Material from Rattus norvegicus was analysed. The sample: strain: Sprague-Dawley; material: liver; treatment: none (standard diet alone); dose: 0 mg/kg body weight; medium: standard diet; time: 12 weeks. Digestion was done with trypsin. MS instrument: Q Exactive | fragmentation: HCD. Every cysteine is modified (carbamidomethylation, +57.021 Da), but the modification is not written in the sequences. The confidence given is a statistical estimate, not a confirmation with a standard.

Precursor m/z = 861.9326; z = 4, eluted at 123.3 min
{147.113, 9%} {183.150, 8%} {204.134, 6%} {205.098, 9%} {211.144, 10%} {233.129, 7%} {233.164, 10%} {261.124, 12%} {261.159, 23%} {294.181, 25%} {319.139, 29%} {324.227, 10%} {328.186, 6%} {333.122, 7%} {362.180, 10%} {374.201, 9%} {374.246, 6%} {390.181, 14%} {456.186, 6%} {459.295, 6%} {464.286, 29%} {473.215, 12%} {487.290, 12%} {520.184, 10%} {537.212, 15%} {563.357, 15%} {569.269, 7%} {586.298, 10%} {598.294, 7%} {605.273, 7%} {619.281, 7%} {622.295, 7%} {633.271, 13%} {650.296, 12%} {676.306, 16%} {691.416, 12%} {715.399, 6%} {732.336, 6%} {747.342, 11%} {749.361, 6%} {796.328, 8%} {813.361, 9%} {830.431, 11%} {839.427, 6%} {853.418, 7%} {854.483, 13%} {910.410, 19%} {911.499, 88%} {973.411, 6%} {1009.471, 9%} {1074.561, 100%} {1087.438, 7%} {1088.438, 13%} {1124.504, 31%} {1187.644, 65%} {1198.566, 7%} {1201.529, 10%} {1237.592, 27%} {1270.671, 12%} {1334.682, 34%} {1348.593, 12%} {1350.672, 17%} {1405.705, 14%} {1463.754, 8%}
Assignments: [(147.113, "y(1)+"), (204.134, "y(2)+"), (598.294, "y(5)+"), (839.427, "y(7)+"), (1198.566, "y(10)+"), (328.186, "b(3)+"), (586.298, "b(10)++")]
ID: VDLFYLHAPDHGTPIVETLQACQQLHQEGK
Confidence in the match: about even
Precursor neutral mass: 3443.701 Da